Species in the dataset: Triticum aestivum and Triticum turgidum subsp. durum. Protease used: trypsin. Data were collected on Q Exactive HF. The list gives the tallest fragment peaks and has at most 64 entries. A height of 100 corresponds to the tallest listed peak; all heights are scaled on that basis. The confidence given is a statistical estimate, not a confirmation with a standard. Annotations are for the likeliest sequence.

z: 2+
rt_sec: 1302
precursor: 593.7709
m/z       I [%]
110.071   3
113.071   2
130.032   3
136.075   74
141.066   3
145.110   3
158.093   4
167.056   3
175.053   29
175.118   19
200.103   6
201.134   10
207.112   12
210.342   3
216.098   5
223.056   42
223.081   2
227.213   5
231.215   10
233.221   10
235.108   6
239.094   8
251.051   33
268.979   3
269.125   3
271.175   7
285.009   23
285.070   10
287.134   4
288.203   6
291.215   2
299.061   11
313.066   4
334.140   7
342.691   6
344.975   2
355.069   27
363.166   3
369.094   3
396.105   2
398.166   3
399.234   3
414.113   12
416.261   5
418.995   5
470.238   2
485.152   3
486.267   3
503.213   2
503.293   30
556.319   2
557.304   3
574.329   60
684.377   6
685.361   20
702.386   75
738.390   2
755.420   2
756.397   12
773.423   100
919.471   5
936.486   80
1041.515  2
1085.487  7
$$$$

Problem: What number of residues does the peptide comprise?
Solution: Residue count: 10.

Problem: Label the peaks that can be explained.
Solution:
y1+: 175.12
y2+: 288.20
y3+: 416.26
y4+: 503.29
y5+: 574.33
y6+: 702.39
y7+: 773.42
y8+: 936.49
y9+: 1085.49
b2+: 251.05
b3+: 414.11
b4+: 485.15
y1-NH3+: 158.09
y2-NH3+: 271.18
y3-NH3+: 399.23
y4-NH3+: 486.27
y5-H2O+: 556.32
y5-NH3+: 557.30
y6-H2O+: 684.38
y6-NH3+: 685.36
y6-H2O++: 342.69
y7-H2O+: 755.42
y7-NH3+: 756.40
b3-H2O+: 396.11
a2+: 223.06
int AQ: 200.10
int YA-CO: 207.11
int SQ: 216.10
int YA: 235.11
int QAS-H2O: 269.13
int C[+45.9877]Y-CO: 285.07
int QAS: 287.13
int C[+45.9877]Y: 313.07
int YAQ: 363.17
Imm-Y: 136.08

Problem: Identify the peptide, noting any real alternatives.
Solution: TC[+45.9877]YAQASQIR
Assignment confidence: 99%
Alternative assignments: none

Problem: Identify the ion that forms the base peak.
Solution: Identity of m/z 773.423: y7+ - the last 7 residues (AQASQIR), charge 1+.

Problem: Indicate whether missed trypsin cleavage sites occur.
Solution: No, none.

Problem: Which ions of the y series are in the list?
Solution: y1, y2, y3, y4, y5, y6, y7, y8 and y9.